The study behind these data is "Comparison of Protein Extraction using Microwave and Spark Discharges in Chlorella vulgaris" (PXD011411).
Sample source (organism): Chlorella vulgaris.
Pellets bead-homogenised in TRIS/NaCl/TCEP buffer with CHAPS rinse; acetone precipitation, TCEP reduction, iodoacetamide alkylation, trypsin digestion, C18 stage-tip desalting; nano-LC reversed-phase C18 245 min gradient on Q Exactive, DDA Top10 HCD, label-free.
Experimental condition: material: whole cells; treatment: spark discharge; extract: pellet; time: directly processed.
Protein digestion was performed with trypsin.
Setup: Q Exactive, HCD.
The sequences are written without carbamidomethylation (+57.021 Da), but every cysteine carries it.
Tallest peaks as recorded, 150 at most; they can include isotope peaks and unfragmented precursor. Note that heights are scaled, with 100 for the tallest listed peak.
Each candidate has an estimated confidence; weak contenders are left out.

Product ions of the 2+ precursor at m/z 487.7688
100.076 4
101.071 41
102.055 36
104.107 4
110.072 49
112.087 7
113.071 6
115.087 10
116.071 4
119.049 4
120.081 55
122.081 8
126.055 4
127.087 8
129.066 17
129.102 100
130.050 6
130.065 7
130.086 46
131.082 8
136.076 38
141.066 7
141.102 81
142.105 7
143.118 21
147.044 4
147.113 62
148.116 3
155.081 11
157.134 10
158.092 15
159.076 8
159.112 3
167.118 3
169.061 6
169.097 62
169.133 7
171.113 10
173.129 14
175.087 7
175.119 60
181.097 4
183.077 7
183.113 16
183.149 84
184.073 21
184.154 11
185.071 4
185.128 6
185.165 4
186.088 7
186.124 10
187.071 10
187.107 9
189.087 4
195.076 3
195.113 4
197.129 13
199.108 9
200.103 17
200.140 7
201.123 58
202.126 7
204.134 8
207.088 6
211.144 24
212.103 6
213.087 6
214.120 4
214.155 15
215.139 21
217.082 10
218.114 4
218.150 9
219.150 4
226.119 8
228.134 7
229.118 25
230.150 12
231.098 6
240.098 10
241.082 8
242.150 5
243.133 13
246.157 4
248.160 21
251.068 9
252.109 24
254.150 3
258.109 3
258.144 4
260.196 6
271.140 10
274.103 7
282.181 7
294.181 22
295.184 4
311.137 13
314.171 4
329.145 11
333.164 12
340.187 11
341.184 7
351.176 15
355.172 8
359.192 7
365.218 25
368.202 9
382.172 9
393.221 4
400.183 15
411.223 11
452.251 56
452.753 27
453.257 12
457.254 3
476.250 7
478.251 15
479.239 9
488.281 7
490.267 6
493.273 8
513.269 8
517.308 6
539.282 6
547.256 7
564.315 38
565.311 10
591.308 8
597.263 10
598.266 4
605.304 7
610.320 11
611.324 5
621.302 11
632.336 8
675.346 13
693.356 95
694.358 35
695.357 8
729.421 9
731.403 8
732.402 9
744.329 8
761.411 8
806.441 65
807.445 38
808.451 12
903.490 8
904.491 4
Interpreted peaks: y1 (147.11) | y2 (294.18) | y3 (365.22) | y4 (493.27) | y5 (564.32) | y6 (693.36) | y7 (806.44) | y8 (903.49) | y8(2+) (452.25) | b2 (169.10) | b3 (282.18) | b4 (411.22) | b6 (610.32) | y1-18 (129.10) | y1-17 (130.09) | y4-17 (476.25) | y6-18 (675.35) | a2 (141.10) | int AQA (271.14) | int EAQ-18 (311.14) | int IEA (314.17) | int EAQ (329.15) | int PIE (340.19) | int EAQA (400.18) | int PIEAQ (539.28) | imm. Q (101.07) | imm. E (102.06) | imm. F (120.08) | a2 13C (142.11) | y1 13C (148.12) | y2 13C (295.18) | y8(2+) 13C (452.75) | y8(2+) 13C2 (453.26) | b6 13C (611.32) | y6 13C (694.36) | y6 13C2 (695.36) | y7 13C (807.45) | y7 13C2 (808.45) | y8 13C (904.49)
Possible peptides:
  APIEAQAFK 99%
Calculated mass: 973.5233 Da
Matched intensity: 47%
Cleavages seen: 8 of 8
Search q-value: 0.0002
Protein's organism: Chlorella vulgaris
Order not shown by the fragments: none